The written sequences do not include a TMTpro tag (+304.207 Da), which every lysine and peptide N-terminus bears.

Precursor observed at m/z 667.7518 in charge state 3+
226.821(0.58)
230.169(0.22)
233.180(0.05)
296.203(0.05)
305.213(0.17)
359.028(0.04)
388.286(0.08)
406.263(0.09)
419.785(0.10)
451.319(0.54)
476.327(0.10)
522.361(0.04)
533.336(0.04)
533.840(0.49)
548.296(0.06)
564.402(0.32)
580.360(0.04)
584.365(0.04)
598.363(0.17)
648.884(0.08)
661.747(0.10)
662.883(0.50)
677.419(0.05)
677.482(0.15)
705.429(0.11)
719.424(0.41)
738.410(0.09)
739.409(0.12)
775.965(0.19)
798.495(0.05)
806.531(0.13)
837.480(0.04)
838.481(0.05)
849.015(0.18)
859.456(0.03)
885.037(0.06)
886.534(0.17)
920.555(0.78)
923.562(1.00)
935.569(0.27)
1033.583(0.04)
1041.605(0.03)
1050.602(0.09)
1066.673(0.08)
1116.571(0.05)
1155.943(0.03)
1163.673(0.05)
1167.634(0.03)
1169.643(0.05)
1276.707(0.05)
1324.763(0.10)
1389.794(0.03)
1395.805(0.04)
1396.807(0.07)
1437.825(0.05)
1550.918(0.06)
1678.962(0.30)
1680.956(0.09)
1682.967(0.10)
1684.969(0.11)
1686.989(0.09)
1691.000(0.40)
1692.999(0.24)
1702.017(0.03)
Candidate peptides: {"TKIDEELLK": 0.99}
Modified residues: only the fixed ones
Formula: C72[13C]21H160N14[15N]6O26
Theoretical neutral mass: 2000.2339 Da
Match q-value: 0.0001
From protein: Phosphoglycerate dehydrogenase (serA, Q6MN05)
Position in protein: 53-61
Peak assignments: 451.32 y1+ +K, 564.40 y2+ +L, 677.48 y3+ +L, 806.53 y4+ +E, 935.57 y5+ +E, 1050.60 y6+ +D, 1163.67 y7+ +I, 798.50 y8++ +K, 406.26 b1+ +T, 419.79 b2++ +K, 476.33 b3++ +I, 1066.67 b4+ +D, 533.84 b4++, 598.36 b5++ +E, 1324.76 b6+ +E, 662.88 b6++, 1437.83 b7+ +L, 719.42 b7++, 1550.92 b8+ +L, 775.97 b8++, 1033.58 y6-NH3+, 661.75 p-H2O+++, 305.21 intact tag

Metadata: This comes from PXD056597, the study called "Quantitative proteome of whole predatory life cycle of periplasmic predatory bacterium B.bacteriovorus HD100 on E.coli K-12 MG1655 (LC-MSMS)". Derived from Bdellovibrio bacteriovorus HD100. Peptides were generated by digestion with trypsin. Recorded on Orbitrap Fusion Lumos.